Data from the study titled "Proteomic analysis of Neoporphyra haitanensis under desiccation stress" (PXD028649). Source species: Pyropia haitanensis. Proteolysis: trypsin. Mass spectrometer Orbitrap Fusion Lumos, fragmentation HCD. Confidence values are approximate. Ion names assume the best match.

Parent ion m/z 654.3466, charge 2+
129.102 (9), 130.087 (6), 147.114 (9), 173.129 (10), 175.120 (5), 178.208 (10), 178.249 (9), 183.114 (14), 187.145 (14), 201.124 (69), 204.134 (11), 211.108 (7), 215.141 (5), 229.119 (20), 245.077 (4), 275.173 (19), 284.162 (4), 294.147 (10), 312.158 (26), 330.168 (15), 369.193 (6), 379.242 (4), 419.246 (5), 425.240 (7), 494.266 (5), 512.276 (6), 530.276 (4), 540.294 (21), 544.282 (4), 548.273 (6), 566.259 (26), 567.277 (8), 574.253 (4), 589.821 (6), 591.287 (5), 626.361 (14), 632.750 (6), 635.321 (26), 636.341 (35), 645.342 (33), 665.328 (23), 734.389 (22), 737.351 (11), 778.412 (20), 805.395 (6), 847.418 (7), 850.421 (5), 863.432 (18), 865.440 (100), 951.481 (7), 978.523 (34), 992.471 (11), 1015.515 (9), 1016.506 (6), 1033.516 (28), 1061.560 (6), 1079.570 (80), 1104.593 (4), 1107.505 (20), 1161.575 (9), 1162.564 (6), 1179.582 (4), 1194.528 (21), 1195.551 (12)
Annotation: 147.114 y(1) | 204.134 y(2) | 275.173 y(3) | 566.259 y(6) | 665.328 y(7) | 778.412 y(8) | 865.440 y(9) | 978.523 y(10) | 1079.570 y(11) | 540.294 y(11)++ | 589.821 y(12)++ | 229.119 b(2) | 330.168 b(3) | 530.276 b(5) | 1033.516 b(10) | 1161.575 b(12) | 129.102 y(1)-H2O | 130.087 y(1)-NH3 | 847.418 y(9)-H2O | 1061.560 y(11)-H2O | 211.108 b(2)-H2O | 312.158 b(3)-H2O | 425.240 b(4)-H2O | 512.276 b(5)-H2O | 1015.515 b(10)-H2O | 201.124 a(2) | 645.342 parent-H2O++ | 187.145 TI-CO internal | 215.141 TI internal
Match: EVTISLVGPDAGK with a sodium ion in place of a proton (+21.982 Da); the site is not settled 90%
Neutral mass: 1306.679 Da